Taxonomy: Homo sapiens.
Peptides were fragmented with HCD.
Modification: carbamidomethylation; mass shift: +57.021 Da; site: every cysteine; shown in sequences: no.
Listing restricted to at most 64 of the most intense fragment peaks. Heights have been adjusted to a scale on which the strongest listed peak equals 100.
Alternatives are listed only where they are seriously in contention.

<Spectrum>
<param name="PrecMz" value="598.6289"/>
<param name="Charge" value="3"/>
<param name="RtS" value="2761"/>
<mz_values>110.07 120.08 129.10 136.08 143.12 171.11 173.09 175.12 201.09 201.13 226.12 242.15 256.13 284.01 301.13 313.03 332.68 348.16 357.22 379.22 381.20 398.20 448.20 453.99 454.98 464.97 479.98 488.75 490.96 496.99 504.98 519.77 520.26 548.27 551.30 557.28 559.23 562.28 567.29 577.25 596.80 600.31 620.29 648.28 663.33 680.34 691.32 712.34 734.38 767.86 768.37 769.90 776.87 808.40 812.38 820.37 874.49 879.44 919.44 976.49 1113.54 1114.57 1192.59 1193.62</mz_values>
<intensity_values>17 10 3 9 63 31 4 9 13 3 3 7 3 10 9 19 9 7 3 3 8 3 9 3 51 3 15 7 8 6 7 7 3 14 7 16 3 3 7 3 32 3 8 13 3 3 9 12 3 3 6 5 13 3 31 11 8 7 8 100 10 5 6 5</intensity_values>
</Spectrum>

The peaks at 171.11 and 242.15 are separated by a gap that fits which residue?
Here the gap is 71.04, a match for alanine (A) with its residue mass of 71.04.

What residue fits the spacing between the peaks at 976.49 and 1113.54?
That is a gap of 137.05, so it matches histidine (H) (residue mass 137.06).

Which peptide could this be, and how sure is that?
GLAEFYHPAQEYNVR (almost certain, 99%)

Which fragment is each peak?
immonium H at 110.07, immonium F at 120.08, immonium Y at 136.08, a2 at 143.12, b2 at 171.11, AE-CO internal at 173.09, y1 at 175.12, AE internal at 201.09, b3 at 242.15, YH internal at 301.13, AEF internal at 348.16, FYH internal at 448.20, y8++ at 488.75, y9-H2O++ at 548.27, y4 at 551.30, y9++ at 557.28, EFYH internal at 577.25, y5 at 680.34, y11++ at 712.34, y12-H2O++ at 767.86, y12++ at 776.87, y6 at 808.40, y13++ at 812.38, y7 at 879.44, y8 at 976.49, y9 at 1113.54

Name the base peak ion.
For m/z 976.49, the assignment is y8: the last 8 residues (PAQEYNVR), charge 1+.